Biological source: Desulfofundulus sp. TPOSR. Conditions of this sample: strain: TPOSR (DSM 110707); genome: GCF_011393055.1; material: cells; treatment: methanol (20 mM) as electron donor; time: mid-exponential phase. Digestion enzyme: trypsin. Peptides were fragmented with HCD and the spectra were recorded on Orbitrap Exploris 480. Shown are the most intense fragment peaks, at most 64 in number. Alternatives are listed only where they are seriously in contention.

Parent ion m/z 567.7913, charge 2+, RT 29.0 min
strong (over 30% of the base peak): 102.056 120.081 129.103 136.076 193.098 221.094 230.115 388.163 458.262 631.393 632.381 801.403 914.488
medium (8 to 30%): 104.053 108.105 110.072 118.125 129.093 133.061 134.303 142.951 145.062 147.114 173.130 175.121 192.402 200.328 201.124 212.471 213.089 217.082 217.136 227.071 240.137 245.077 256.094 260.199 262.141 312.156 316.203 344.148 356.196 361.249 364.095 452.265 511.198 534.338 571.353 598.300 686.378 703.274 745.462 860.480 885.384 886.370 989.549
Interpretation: GYLDDLPVDK (confidence 0.99)
Mods: none | Chemical formula: C51H79N11O18 | Calculated monoisotopic mass: 1133.5605 Da | Error: +6.7 ppm | Explained intensity: 40% | Cleavages seen: 7 of 9 | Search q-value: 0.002 | Protein match: ATP synthase subunit alpha (atpA, A0A1M6HP06) | Neutral mass: 1133.568 Da | Residues the ladder does not order: G1-Y2, P7-V8
Peak annotations:
m/z 147.114: y1+
m/z 262.141: y2+
m/z 458.262: y4+
m/z 571.353: y5+
m/z 686.378: y6+
m/z 801.403: y7+
m/z 914.488: y8+
m/z 221.094: b2+
m/z 129.103: y1-H2O+
m/z 193.098: a2+
m/z 312.156: PVD internal
m/z 344.148: LDD internal
m/z 136.076: immonium Y